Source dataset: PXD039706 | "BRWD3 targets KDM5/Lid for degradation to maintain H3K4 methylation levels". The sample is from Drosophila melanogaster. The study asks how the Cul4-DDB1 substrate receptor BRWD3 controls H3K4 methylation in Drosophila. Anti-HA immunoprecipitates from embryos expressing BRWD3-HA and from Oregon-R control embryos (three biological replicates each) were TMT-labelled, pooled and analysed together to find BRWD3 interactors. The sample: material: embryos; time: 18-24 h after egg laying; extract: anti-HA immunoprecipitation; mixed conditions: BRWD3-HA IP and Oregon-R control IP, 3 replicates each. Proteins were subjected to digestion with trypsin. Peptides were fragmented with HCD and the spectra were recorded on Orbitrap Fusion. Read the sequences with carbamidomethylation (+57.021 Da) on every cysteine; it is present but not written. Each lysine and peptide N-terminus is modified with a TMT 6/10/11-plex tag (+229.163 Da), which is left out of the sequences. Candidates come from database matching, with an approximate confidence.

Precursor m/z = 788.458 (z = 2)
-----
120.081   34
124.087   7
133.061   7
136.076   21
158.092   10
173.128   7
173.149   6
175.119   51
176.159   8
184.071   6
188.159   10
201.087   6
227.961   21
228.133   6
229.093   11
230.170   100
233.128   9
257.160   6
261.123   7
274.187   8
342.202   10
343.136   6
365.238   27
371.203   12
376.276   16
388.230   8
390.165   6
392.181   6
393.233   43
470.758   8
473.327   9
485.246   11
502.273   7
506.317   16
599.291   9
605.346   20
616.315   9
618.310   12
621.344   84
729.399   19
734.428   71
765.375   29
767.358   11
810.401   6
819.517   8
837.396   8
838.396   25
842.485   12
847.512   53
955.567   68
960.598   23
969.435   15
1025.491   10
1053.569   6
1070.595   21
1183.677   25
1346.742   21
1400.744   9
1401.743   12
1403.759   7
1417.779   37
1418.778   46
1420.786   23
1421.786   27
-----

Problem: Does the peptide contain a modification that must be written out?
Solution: No modifications to list.

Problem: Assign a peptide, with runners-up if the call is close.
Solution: YLDLILNNNVR, probability 0.99

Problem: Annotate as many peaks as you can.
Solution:
175.12 y1
274.19 y2
388.23 y3
502.27 y4
616.32 y5
729.40 y6
842.49 y7
955.57 y8
1070.60 y9
1183.68 y10
393.23 b1
506.32 b2
621.34 b3
734.43 b4
847.51 b5
960.60 b6
158.09 y1-17
257.16 y2-17
371.20 y3-17
485.25 y4-17
599.29 y5-17
1053.57 y9-17
365.24 a1
819.52 a5
228.13 internal LN
229.09 internal NN
342.20 internal LDL
343.14 internal NNN
136.08 Y immonium
230.17 intact tag

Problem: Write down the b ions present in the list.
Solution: b1, b2, b3, b4, b5 and b6.

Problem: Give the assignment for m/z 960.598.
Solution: m/z 960.598: b6, the first 6 residues (YLDLIL), charge 1+.

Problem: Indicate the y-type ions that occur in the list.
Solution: y1, y2, y3, y4, y5, y6, y7, y8, y9 and y10.

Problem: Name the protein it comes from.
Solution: Lysine--tRNA ligase (Aats-lys-RC, G7H7Z0), residues 247 to 257 (other genes whose proteins hold it: 1).